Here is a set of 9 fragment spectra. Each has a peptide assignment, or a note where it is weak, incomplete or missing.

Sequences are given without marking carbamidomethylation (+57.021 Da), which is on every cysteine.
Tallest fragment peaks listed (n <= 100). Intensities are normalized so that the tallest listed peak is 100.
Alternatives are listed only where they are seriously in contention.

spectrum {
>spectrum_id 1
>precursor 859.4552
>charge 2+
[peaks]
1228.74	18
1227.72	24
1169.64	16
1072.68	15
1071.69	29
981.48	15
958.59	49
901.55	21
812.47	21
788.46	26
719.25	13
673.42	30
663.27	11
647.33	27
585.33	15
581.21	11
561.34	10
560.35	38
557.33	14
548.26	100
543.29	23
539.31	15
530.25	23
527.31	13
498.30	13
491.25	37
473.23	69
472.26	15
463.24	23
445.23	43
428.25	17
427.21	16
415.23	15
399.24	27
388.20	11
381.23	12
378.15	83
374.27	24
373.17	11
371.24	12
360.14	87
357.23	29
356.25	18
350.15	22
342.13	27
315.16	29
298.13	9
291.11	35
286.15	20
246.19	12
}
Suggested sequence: [Formyl]-FDSIGVLGLDLWQVK [0.90]
Formula: C81H124N18O23
Calculated monoisotopic mass: 1716.9087 Da
Peak labels: y2 246.19 | b2 291.11 | a3 350.15 | y3-H2O 356.25 | y3-NH3 357.23 | b3-H2O 360.14 | y3 374.27 | b3 378.15 | a4 463.24 | b4-H2O 473.23 | b4 491.25 | b5-H2O 530.25 | y4-NH3 543.29 | b5 548.26 | y4 560.35 | y4 iso1 561.34 | b6 647.33 | y5 673.42 | y6 788.46 | y7 901.55 | y8 958.59 | y9 1071.69 | y9 iso1 1072.68 | y11 1227.72 | y11 iso1 1228.74

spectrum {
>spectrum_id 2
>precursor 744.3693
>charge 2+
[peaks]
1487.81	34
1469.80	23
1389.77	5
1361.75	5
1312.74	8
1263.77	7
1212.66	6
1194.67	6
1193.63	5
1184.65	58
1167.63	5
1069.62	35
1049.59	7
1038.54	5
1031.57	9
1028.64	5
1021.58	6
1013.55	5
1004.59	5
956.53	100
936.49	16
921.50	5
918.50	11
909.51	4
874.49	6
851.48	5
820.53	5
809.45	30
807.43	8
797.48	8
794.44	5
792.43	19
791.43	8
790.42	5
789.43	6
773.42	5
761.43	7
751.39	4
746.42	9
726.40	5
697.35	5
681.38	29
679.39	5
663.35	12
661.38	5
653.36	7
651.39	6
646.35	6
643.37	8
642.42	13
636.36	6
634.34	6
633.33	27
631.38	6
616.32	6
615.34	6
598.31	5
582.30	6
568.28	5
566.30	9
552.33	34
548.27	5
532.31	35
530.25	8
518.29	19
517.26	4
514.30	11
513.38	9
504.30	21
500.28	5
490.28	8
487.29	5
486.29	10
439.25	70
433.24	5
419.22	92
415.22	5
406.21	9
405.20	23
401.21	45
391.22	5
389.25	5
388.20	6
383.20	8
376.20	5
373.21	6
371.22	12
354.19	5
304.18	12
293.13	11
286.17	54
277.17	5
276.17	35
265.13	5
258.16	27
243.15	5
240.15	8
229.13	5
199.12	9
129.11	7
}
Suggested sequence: [Formyl]-FKDIFQEIYEK [0.85]
Formula: C71H102N14O21
Calculated monoisotopic mass: 1486.7344 Da
Source protein: Isocitrate dehydrogenase [NADP] (IDH1, A0A671YFF8)
Taxon: Sparus aurata
Peak labels: y1-H2O 129.11 | y2-H2O 258.16 | y2 or a2 276.17 | b2-H2O 286.17 | b2 304.18 | a3 391.22 | b3-H2O 401.21 | y6^2+ 405.20 | b3 419.22 | y3 439.25 | a4 504.30 | b4-H2O 514.30 | b4 532.31 | y4 552.33 | a5 651.39 | b5-H2O 661.38 | y5-H2O 663.35 | b5 679.39 | y5 681.38 | b6-H2O 789.43 | y6-H2O 791.43 | y6-NH3 792.43 | b6 807.43 | y6 809.45 | b7-H2O 918.50 | b7 936.49 | y7 956.53 | a8 1021.58 | b8-H2O 1031.57 | b8 1049.59 | y8 1069.62 | y9-NH3 1167.63 | y9 1184.65 | b9-H2O 1194.67 | b9 1212.66 | y10 1312.74

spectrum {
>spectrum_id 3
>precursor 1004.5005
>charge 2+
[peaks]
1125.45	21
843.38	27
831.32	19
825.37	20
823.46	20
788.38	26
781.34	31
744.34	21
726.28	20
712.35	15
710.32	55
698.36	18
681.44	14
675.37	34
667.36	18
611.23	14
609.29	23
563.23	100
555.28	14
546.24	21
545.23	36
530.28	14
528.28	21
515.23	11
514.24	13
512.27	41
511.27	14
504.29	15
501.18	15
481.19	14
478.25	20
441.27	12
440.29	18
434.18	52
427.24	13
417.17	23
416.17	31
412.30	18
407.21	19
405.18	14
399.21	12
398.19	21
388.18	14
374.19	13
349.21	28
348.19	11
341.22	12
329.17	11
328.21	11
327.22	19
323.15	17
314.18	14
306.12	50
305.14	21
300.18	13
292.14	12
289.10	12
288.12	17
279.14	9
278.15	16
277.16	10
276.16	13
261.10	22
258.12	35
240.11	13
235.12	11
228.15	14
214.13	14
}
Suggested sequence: [Formyl]-NYQEFALVNILYYAMK [0.85]
Formula: C95H138N20O26S
Calculated monoisotopic mass: 2006.9812 Da
Peak labels: y2-NH3 261.10 | y2 or a2 278.15 | b2-H2O 288.12 | b2 306.12 | y3 349.21 | b3-H2O 416.17 | b3 434.18 | y4 512.27 | b4-H2O 545.23 | b4 563.23 | y5 675.37 | b5 710.32 | b6 781.34 | y6 788.38

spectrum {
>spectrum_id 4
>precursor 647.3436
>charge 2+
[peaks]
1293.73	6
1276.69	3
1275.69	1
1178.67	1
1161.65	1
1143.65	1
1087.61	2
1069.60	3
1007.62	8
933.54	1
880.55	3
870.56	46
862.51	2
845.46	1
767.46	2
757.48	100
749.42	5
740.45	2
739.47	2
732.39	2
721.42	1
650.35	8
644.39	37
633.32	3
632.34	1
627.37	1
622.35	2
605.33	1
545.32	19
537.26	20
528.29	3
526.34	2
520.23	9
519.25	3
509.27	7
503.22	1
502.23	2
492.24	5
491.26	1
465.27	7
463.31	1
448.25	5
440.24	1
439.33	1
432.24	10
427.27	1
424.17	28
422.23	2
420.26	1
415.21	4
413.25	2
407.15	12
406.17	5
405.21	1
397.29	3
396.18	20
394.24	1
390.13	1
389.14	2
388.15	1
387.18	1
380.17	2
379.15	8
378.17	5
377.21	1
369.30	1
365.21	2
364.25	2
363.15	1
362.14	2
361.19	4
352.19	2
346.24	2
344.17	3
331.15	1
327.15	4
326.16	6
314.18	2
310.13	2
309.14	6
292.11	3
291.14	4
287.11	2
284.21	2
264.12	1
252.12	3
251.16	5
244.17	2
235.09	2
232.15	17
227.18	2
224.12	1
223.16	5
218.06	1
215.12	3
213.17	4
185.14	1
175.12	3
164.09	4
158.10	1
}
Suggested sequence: N[Deamidated]GNHIIVLAEGR [0.90]; NGN[Deamidated]HIIVLAEGR [0.10]
Localization is not certain.
Formula: C55H92N18O18
Calculated monoisotopic mass: 1292.6837 Da
Source protein: adenosylhomocysteinase (AHCY, A0A671US62)
Taxon: Sparus aurata
Peak labels (first sequence): y1 175.12 | y2-NH3 215.12 | y2 232.15 | y3-NH3 344.17 | y3 361.19 | y7^2+ 379.15 | a4 396.18 | b4-H2O 406.17 | b4-NH3 407.15 | y4-NH3 415.21 | b4 424.17 | y4 432.24 | a5 509.27 | b5-H2O 519.25 | b5-NH3 520.23 | y5-NH3 528.29 | b5 537.26 | y5 545.32 | b6-NH3 633.32 | y6 644.39 | b6 650.35 | b7 749.42 | y7 757.48 | y8 870.56 | y9 1007.62

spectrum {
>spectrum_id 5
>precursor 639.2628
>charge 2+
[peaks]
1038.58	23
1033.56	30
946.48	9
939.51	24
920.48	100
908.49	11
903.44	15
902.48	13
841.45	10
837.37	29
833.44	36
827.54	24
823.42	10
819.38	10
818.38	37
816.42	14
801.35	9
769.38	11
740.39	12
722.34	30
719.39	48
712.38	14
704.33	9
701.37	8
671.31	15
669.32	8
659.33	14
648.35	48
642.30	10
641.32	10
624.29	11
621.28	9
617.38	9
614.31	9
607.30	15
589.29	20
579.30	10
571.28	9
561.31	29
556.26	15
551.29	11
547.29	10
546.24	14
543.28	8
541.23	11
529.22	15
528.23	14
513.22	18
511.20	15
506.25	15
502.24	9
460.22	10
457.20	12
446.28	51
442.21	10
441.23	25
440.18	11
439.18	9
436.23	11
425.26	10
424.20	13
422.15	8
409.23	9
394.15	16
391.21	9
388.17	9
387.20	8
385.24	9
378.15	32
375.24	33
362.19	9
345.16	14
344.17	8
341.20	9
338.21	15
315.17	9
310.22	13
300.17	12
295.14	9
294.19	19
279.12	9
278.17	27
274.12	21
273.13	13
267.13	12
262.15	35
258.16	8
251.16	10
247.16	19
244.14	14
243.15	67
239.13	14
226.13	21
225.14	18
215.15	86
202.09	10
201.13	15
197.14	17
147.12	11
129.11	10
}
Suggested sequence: [Formyl]-TSDKFDDYMK [0.40]
Peak labels: y1-H2O 129.11 | y1 147.12 | y2 278.17 | y3-NH3 424.20 | y3 441.23 | b4 460.22 | y4 556.26 | b5-H2O 589.29 | b5 607.30 | y5 671.31 | b6-H2O 704.33 | b6 722.34 | y6-NH3 801.35 | y6 818.38 | b7 837.37 | y7 946.48

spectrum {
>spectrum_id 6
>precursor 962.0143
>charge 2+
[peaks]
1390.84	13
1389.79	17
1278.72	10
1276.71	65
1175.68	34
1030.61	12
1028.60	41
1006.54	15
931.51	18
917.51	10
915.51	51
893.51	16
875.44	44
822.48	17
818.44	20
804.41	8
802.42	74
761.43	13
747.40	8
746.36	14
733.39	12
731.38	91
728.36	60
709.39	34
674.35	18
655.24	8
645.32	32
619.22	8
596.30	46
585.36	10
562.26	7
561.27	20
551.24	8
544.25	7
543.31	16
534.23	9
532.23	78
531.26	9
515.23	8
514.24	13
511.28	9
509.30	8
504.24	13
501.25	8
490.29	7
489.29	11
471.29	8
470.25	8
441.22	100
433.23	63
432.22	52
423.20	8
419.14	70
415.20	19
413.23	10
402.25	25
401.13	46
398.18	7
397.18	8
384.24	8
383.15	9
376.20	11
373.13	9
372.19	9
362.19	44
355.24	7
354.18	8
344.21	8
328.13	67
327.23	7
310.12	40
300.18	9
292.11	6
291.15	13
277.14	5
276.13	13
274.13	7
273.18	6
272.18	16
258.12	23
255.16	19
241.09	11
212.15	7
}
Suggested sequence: [Formyl]-YVAAYLLAVLGGNTSPSAK [0.85]
Formula: C88H139N21O27
Calculated monoisotopic mass: 1922.0149 Da
Source protein: Large ribosomal subunit protein P2 (RPLP2, A0A671YV01)
Taxon: Sparus aurata
Peak labels: b2-NH3 274.13 | b2 291.15 | b3-H2O 344.21 | b3 362.19 | y4 402.25 | b4-H2O 415.20 | b4 433.23 | y5 489.29 | y12^2+ 551.24 | b5 596.30 | b6 709.39 | y8 761.43 | b7-H2O 804.41 | y9 818.44 | b7 822.48 | b8-H2O 875.44 | b8 893.51 | y10 931.51 | y11 1030.61

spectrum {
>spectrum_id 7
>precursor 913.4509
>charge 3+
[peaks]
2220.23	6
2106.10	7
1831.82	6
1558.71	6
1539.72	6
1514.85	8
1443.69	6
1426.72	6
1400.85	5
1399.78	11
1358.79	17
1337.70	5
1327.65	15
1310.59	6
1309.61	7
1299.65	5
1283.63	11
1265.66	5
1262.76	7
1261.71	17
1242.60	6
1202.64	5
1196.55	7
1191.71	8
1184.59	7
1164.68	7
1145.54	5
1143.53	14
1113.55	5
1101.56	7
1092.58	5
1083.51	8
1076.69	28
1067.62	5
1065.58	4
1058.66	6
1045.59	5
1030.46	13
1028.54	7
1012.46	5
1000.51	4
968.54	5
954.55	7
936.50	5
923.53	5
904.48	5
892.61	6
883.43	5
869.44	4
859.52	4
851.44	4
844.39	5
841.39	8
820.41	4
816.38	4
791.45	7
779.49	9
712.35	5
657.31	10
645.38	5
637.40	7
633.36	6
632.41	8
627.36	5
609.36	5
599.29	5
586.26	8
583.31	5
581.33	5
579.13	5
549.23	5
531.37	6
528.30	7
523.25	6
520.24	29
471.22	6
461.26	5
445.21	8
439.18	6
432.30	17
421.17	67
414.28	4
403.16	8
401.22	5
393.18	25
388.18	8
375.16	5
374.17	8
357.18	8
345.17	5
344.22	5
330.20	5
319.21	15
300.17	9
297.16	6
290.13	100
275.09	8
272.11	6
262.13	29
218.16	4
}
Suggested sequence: [Formyl]-NFMVINCVAFDHADPSIFTVLTAK [0.90]
Formula: C124H188N30O36S2
Calculated monoisotopic mass: 2737.3244 Da
Source protein: Homogentisate 1,2-dioxygenase (HGD, A0A671WHY1)
Taxon: Sparus aurata
Peak labels: y2 218.16 | a2 262.13 | b2-H2O 272.11 | b2 290.13 | y3 319.21 | b6^2+ 374.17 | a3 393.18 | b3-H2O 403.16 | y4-H2O 414.28 | b3 421.17 | y4 432.30 | b4 520.24 | y5 531.37 | y6 632.41 | y7 779.49 | y8 892.61 | y10-H2O 1058.66 | y10 1076.69 | y11 1191.71 | a10 1196.55 | y13 1399.78 | y13 iso1 1400.85 | y14 1514.85 | y19 2106.10

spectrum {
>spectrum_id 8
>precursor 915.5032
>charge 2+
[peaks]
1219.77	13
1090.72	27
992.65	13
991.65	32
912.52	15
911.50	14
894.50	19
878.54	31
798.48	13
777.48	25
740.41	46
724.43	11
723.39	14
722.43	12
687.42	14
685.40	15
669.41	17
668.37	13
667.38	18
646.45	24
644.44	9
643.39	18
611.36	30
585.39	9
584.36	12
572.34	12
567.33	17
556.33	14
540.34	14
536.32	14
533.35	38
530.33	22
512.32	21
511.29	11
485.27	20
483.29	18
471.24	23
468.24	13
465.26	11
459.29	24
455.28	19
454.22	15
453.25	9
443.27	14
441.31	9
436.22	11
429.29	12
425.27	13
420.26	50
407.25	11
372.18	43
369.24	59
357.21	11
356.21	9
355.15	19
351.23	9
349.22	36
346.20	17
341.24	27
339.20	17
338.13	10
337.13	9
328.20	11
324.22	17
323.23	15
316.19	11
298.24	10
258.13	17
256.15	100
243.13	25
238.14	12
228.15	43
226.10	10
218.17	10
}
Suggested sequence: [Formyl]-NLINQEVLTMLLAMAK [0.85]
Formula: C80H140N20O24S2
Calculated monoisotopic mass: 1828.9791 Da
Source protein: Glucose-6-phosphate isomerase (GPI, A0A671TIT3)
Taxon: Sparus aurata
Peak labels: y2 218.17 | a2 228.15 | b2-H2O 238.14 | b2 256.15 | a3 341.24 | y3 349.22 | b3-H2O 351.23 | b3 369.24 | y4 420.26 | a4 455.28 | b4-H2O 465.26 | b4 483.29 | y5 533.35 | b5 611.36 | y6 646.45 | b6-H2O 722.43 | b6-NH3 723.39 | b6 740.41 | y7 777.48 | y8 878.54 | y9 991.65 | y9 iso1 992.65 | y10 1090.72 | y11 1219.77

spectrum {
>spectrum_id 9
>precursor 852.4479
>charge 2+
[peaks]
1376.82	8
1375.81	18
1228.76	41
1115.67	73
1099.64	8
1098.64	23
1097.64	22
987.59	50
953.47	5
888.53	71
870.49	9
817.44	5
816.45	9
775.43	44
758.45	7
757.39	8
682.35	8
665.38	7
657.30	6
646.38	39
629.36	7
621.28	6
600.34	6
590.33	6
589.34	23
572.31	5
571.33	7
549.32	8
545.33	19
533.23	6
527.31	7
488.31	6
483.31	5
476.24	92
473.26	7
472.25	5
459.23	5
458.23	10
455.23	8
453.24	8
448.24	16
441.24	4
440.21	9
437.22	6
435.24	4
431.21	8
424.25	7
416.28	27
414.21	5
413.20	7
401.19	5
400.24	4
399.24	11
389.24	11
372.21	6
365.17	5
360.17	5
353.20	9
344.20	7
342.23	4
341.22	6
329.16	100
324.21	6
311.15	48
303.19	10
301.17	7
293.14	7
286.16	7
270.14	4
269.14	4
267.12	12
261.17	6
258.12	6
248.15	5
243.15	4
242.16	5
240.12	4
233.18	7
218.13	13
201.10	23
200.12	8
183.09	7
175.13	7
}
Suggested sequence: [Formyl]-TAQFIQVIETELQR [0.80]
Peak labels: y1 175.13 | b2-H2O 183.09 | b2 201.10 | y2-NH3 286.16 | a3 301.17 | y2 303.19 | b3-H2O 311.15 | b3 329.16 | y3-NH3 399.24 | y3 416.28 | a4 448.24 | b4-H2O 458.23 | b4 476.24 | y4-H2O 527.31 | y4 545.33 | b5-H2O 571.33 | b5 589.34 | b5 iso1 590.33 | y5-NH3 629.36 | y5 646.38 | y6-H2O 757.39 | y6 775.43 | b7 816.45 | b7 iso1 817.44 | y7-H2O 870.49 | y7 888.53 | y8 987.59 | y9-H2O 1097.64 | y9-NH3 1098.64 | y9-NH3 iso1 1099.64 | y9 1115.67 | y10 1228.76 | y11 1375.81 | y11 iso1 1376.82

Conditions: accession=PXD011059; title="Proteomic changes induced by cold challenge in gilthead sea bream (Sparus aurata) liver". The origin of the sample is Sparus aurata. Enzyme used for proteolysis: trypsin. Instrument used: Q-Tof Ultima. Fragment masses are of low resolution, good to about 0.5 m/z.